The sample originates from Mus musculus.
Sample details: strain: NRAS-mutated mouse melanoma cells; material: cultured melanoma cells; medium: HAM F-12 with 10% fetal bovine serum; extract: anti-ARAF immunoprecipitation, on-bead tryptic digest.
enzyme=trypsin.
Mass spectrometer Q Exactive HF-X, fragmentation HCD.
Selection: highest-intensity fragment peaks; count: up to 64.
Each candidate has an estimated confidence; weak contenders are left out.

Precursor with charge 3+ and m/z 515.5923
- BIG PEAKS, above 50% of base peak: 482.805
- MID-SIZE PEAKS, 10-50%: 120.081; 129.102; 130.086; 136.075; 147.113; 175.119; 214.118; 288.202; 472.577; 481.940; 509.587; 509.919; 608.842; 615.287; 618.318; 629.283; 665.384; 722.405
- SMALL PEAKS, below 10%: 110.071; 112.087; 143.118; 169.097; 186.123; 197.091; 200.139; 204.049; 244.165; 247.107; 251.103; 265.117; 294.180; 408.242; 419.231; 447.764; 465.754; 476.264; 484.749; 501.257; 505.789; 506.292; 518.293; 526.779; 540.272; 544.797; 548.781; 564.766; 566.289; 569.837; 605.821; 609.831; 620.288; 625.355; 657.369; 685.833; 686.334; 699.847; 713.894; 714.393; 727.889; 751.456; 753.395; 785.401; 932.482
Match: EYRQMYRTEIR - 0.99
Modified residues: none
Molecular formula: C66H105N21O20S
Monoisotopic mass: 1543.7565 Da
Share of listed intensity explained: 38%
Backbone bonds with an ion: 8 of 10
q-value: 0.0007
Protein: Large ribosomal subunit protein uL30 (Rpl7, P14148)
Protein positions: 82-92
Measured neutral mass: 1543.755 Da
Explained peaks:
175.119 y1+
288.202 y2+
518.293 y4+
419.231 y6++
484.749 y7++
548.781 y8++
472.577 y10+++
564.766 b8++
629.283 b9++
685.833 b10++
657.369 y5-NH3+
540.272 y8-NH3++
618.318 y9-NH3++
699.847 y10-NH3++
620.288 b9-H2O++
265.117 a2+
509.587 precursor-H2O+++
509.919 precursor-NH3+++
112.087 Imm-R-NH3
136.075 Imm-Y
686.334 b10++ 13C